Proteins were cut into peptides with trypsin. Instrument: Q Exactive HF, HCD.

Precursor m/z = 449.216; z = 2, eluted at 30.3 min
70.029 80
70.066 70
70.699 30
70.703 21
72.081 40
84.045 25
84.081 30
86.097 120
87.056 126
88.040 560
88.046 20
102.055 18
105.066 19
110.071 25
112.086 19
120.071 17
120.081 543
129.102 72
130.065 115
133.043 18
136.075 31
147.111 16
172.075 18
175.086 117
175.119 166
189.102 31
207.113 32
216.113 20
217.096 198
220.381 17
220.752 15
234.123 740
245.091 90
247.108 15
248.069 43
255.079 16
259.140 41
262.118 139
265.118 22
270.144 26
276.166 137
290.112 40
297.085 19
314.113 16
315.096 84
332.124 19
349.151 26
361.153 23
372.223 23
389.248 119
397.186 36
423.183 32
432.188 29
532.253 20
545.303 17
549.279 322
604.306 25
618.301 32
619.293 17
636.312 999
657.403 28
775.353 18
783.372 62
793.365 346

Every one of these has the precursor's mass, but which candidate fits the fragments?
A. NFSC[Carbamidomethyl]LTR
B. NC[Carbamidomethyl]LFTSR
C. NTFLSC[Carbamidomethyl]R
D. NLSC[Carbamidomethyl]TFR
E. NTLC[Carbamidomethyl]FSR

A

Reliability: 0.99
Fragment ions: 86.097 -> immonium L/I, 87.056 -> a1, 112.086 -> immonium R-NH3, 120.081 -> immonium F, 133.043 -> immonium C(cam), 175.119 -> y1, 234.123 -> a2, 245.091 -> b2-NH3, 248.069 -> int(SC[Carbamidomethyl]), 259.140 -> y2-NH3, 262.118 -> b2, 276.166 -> y2, 332.124 -> b3-NH3, 349.151 -> b3, 361.153 -> int(SC[Carbamidomethyl]L), 372.223 -> y3-NH3, 389.248 -> y3, 532.253 -> y4-NH3, 549.279 -> y4, 618.301 -> y5-H2O, 636.312 -> y5, 783.372 -> y6